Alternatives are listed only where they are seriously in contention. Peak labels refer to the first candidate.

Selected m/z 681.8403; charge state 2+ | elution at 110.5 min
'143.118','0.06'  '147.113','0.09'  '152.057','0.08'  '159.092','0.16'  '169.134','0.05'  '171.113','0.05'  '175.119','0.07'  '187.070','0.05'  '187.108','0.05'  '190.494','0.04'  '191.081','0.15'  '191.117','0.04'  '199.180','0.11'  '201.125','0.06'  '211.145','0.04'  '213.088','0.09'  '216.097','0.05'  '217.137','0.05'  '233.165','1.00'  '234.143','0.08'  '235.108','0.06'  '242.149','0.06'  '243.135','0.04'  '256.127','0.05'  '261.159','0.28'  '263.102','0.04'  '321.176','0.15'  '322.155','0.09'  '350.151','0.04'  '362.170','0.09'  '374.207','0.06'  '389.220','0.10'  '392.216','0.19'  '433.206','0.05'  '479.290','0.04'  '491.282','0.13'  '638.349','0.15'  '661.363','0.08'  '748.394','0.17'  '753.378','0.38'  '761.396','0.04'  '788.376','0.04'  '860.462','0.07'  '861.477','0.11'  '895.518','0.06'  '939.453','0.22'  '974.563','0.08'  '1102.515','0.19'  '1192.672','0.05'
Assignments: internal-VA-CO = 143.118, y1+ = 147.113, immonium W = 159.092, internal-VA = 171.113, a2+ = 233.165, y2+ = 234.143, internal-N[+0.9840]F-CO = 235.108, b2+ = 261.159, internal-N[+0.9840]F = 263.102, y3+ = 321.176, internal-YW-CO = 322.155, internal-YW = 350.151, internal-N[+0.9840]FV = 362.170, y4-H2O+ = 374.207, y4+ = 392.216, internal-N[+0.9840]FVA = 433.206, y5+ = 491.282, y6+ = 638.349, y7+ = 753.378, y8+ = 939.453, y9+ = 1102.515
Hits:
#1 FIYWN[+0.9840]FVASSK, probability 0.99
PTMs: deamidation on N5
Elemental formula: C68H91N13O17
Precursor error: +0.3 ppm
Intensity explained: 65%
Source protein: Pirin family protein (Rmet_0273, Q1LRR7)
Taxon: Cupriavidus metallidurans
Measured neutral mass: 1361.666 Da

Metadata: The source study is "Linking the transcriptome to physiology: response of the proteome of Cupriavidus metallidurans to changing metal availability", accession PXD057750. Origin (species): Cupriavidus metallidurans CH34. Sample details: medium: Tris-buffered mineral salt medium with sodium gluconate. Enzyme used for proteolysis: trypsin. Mass spectrometer Orbitrap Exploris 480, fragmentation HCD.